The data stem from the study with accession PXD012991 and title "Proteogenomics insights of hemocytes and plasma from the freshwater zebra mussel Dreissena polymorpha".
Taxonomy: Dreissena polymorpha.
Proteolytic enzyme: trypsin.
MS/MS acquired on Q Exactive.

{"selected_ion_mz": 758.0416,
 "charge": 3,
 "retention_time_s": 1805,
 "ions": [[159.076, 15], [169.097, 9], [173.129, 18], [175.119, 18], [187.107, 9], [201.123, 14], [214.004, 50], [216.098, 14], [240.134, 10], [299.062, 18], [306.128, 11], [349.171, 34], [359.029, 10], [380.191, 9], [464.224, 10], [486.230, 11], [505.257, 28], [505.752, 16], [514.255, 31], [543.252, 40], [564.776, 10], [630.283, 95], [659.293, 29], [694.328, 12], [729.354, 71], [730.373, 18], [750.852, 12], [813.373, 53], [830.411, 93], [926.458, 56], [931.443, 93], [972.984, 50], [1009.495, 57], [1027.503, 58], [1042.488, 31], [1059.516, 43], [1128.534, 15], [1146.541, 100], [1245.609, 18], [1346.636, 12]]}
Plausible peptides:
1. ASGDEKGPALTVSQTTVSGHSDK | 99%
PTMs: none | Elemental formula: C93H154N28O38 | Mass error: +2.2 ppm | Matched intensity: 72% | Backbone bonds with an ion: 13 of 22 | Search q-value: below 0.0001 | Protein match: Dolichyl-diphosphooligosaccharide--protein glycosyltransferase subunit 1 (DPMN_005286, A0A9D4MRV9) | Observed mass: 2271.103 Da
Fragment assignments: 159.08 b2; 169.10 int(PA); 173.13 int(TV-CO); 187.11 int(VS); 201.12 int(TV); 216.10 b3; 349.17 y3; 486.23 y4; 505.26 b11-H2O^2; 514.26 b11^2; 543.25 y5; 630.28 y6; 729.35 y7; 730.37 y14^2; 813.37 b9; 926.46 b10; 931.44 y9; 1009.50 b11-H2O; 1027.50 b11; 1042.49 y10-NH3; 1059.52 y10; 1128.53 y11-H2O; 1146.54 y11; 1245.61 y12; 1346.64 y13